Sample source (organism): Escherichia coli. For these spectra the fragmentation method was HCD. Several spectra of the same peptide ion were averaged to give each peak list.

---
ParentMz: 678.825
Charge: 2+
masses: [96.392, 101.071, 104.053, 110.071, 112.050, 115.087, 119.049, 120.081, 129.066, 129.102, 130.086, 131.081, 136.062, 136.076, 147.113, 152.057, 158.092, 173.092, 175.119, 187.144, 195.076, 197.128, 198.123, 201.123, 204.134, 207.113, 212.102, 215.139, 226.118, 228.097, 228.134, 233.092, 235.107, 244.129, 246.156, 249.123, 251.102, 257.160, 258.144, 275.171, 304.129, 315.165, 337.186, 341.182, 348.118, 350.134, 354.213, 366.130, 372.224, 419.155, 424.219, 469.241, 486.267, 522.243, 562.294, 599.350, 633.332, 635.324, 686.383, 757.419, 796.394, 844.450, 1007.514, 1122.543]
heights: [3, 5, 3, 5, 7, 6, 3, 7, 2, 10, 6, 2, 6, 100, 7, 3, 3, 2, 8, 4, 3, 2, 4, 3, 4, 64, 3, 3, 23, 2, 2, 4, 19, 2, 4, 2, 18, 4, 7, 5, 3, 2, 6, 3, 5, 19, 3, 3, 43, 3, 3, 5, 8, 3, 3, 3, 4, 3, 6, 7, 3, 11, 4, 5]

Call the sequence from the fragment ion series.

Precursor: m/z 678.825; charge: 2+; neutral mass: 1355.635 Da.

Here is the y series, read from the C-terminus and starting from water plus a proton (19.018):
y1 147.113: +128.095 = K
y2 275.171: +128.058 = Q
y3 372.224: +97.053 = P
y4 486.267: +114.043 = N
y5 599.350: +113.083 = L/I
y6 686.383: +87.033 = S
y7 757.419: +71.036 = A
y8 844.450: +87.031 = S
y9 1007.514: +163.064 = Y
y10 1122.543: +115.029 = D
Subtract the last y ion from the whole peptide (MH+): 234.10 = a gap consistent with A + Y, or F + S, or H + P

The b series goes from the N-terminus, and its starting value is a proton (1.007):
b2 235.107: +234.100 = a gap consistent with A + Y, or F + S, or H + P
b3 350.134: +115.027 = D

What the steps support is (234.100 Da)DYSASLNPQK; they leave the rest open. Read L as L or I.

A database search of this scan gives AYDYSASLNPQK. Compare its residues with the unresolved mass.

Gap 234.100 -> AY (234.100)
Calculated mass 1355.636 Da; observed 1355.635 Da.

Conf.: 0.99
Assigned peaks:
101.071	Q immonium
129.102	y1-H2O
130.086	y1-NH3
136.076	Y immonium
147.113	y1
198.123	int PQ-CO
201.123	int SL
207.113	a2
212.102	int NP
226.118	int PQ
228.134	int LN
233.092	int YS-H2O
235.107	b2
251.102	int YS
257.160	y2-H2O
258.144	y2-NH3
275.171	y2
315.165	int SLN
348.118	int DYS-H2O
350.134	b3
354.213	y3-H2O
366.130	int DYS
372.224	y3
469.241	y4-NH3
486.267	y4
599.350	y5
686.383	y6
757.419	y7
844.450	y8
1007.514	y9
1122.543	y10